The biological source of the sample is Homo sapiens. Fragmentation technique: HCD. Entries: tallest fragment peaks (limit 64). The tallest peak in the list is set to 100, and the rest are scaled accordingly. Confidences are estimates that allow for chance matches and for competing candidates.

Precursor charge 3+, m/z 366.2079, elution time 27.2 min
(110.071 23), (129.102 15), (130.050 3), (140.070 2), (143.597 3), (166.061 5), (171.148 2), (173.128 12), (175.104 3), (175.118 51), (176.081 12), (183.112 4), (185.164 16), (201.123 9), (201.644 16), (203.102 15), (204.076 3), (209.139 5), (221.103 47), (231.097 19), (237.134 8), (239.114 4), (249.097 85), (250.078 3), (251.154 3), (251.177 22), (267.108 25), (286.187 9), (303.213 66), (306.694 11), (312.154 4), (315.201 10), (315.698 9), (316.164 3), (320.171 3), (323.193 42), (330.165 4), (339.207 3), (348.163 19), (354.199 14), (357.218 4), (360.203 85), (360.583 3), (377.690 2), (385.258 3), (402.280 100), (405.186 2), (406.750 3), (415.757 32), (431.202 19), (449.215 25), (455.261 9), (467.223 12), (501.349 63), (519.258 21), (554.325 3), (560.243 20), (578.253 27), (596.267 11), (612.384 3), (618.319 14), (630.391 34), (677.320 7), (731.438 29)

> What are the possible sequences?
EHVTEVVKR
Match confidence: 0.99

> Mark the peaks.
110.071: immonium H; 143.597: y2-NH3²⁺; 173.128: internal-VT-CO; 175.118: y1; 183.112: internal-VT-H2O; 201.123: internal-VT; 201.644: y3²⁺; 203.102: internal-TE-CO; 209.139: internal-HV-CO; 231.097: internal-TE; 237.134: internal-HV; 239.114: a2; 249.097: b2-H2O; 251.177: y4²⁺; 267.108: b2; 286.187: y2-NH3; 303.213: y2; 306.694: y5-H2O²⁺; 312.154: internal-VTE-H2O; 315.698: y5²⁺; 323.193: y8³⁺; 330.165: internal-VTE; 348.163: b3-H2O; 357.218: y6-H2O²⁺; 360.203: prec-H2O³⁺; 385.258: y3-NH3; 402.280: y3; 406.750: y7-H2O²⁺; 415.757: y7²⁺; 449.215: b4-H2O; 467.223: b4; 501.349: y4; 578.253: b5-H2O; 596.267: b5; 612.384: y5-H2O; 630.391: y5; 677.320: b6-H2O; 731.438: y6